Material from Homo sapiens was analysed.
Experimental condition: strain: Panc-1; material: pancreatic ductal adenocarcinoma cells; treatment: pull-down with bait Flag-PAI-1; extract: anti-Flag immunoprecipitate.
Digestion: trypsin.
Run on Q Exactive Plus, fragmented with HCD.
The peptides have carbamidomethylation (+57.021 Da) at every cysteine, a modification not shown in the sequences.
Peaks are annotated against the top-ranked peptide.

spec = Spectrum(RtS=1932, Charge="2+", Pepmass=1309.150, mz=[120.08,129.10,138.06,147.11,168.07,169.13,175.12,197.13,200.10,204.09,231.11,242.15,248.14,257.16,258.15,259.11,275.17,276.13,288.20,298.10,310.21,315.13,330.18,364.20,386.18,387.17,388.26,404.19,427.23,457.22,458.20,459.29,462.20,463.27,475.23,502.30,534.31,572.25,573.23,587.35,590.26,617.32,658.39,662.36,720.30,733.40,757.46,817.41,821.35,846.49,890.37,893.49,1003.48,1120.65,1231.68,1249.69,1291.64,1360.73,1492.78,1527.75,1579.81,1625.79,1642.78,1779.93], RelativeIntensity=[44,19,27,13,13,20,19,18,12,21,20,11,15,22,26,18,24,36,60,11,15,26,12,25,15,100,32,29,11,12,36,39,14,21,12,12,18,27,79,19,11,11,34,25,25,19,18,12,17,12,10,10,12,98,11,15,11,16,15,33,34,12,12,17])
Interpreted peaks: imm(F) = 120.08, y1-H2O = 129.10, y1 = 147.11, int. QA = 200.10, int. LQ = 242.15, a2 = 248.14, y2-H2O = 257.16, y2-NH3 = 258.15, b2-NH3 = 259.11, y2 = 275.17, b2 = 276.13, int. QAD = 315.13, int. PLH[Oxidation] = 364.20, b3-H2O = 386.18, b3-NH3 = 387.17, y3 = 388.26, b3 = 404.19, b4-H2O = 457.22, b4-NH3 = 458.20, y4 = 459.29, int. FQAD = 462.20, int. PLH[Oxidation]V = 463.27, b4 = 475.23, int. PLH[Oxidation]VA = 534.31, b5-H2O = 572.25, b5-NH3 = 573.23, y5 = 587.35, b5 = 590.26, y6 = 658.39, int. PLH[Oxidation]VAQ = 662.36, b6-NH3 = 720.30, y7 = 757.46, b7-NH3 = 821.35, y8-NH3 = 893.49, y10 = 1120.65, y11-H2O = 1231.68, y11 = 1249.69, y12-NH3 = 1360.73, y13 = 1492.78, y14 = 1579.81, y16 = 1779.93
Peptide call: QFQADFTSLSDQEPLH[Oxidation]VAQALQK (leaning) / QFQADFTSLSDQEP[Oxidation]LHVAQALQK (doubtful)
Localization is not certain.
Precursor neutral mass: 2616.285 Da